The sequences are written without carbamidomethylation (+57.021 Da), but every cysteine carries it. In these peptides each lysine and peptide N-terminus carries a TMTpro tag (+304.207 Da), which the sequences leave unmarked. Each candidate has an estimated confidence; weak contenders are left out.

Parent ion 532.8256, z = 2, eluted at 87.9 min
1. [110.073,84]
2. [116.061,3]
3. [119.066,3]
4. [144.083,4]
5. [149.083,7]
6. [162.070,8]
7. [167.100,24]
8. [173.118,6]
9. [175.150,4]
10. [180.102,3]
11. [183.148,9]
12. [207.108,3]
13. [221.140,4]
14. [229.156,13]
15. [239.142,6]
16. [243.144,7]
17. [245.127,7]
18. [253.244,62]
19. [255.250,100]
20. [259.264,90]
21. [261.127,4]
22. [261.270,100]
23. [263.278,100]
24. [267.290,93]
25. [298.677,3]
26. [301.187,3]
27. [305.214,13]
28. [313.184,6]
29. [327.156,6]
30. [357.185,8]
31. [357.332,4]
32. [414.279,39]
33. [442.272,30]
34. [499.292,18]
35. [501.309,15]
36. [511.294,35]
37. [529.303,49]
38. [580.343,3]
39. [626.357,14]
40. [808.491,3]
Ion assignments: 229.156 y2 +PL | 442.272 b1 +H | 529.303 b2 +S | 626.357 b3 +P | 511.294 b2-H2O | 414.279 a1 | 501.309 a2 | 110.073 immonium H | 305.214 cleaved tag
Best hit: HSPPIPL
Estimated probability: 90%
Not ruled out: none in contention
Formula: C44[13C]7H82N10[15N]2O12
Error: +1.5 ppm
Backbone bonds with an ion: 4 of 6
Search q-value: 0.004
Stretches of unproven order: P4-I5, P6-L7

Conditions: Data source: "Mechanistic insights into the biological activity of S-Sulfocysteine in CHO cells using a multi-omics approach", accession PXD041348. Organism of origin: Cricetulus griseus. The sample: run type: fraction series; strain: CHO-K1 GS; material: cells; extract: tryptic peptides, high pH reversed-phase fraction; fraction: fraction 3. enzyme=trypsin. These spectra were measured on timsTOF Pro.